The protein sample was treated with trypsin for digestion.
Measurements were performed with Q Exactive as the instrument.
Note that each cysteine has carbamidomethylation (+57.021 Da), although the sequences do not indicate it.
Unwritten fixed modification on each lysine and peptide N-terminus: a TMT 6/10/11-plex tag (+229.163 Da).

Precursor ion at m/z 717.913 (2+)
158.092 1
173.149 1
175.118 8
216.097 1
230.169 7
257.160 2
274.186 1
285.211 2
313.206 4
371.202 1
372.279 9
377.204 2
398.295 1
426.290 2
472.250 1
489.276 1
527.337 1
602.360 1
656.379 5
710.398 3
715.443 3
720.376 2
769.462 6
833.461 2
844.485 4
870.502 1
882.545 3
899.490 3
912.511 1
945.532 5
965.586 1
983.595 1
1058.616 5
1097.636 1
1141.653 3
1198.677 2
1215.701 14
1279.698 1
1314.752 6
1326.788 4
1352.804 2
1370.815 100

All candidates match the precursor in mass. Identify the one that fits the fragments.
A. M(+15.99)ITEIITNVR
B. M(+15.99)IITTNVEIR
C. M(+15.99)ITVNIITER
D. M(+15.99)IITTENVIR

The peptide is M(+15.99)ITEIITNVR (A). How many b and y ions does each candidate match? 11 for A, 4 for B, 5 for C and 4 for D.

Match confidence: 0.99
Matched peaks: 158.092 -> y1-NH3, 175.118 -> y1, 230.169 -> tag ion, 257.160 -> y2-NH3, 274.186 -> y2, 371.202 -> y3-NH3, 377.204 -> b1, 426.290 -> b2-CH4SO, 472.250 -> y4-NH3, 489.276 -> y4, 527.337 -> b3-CH4SO, 602.360 -> y5, 656.379 -> b4-CH4SO, 715.443 -> y6, 720.376 -> b4, 769.462 -> b5-CH4SO, 833.461 -> b5, 844.485 -> y7, 882.545 -> b6-CH4SO, 945.532 -> y8, 983.595 -> b7-CH4SO, 1058.616 -> y9, 1097.636 -> b8-CH4SO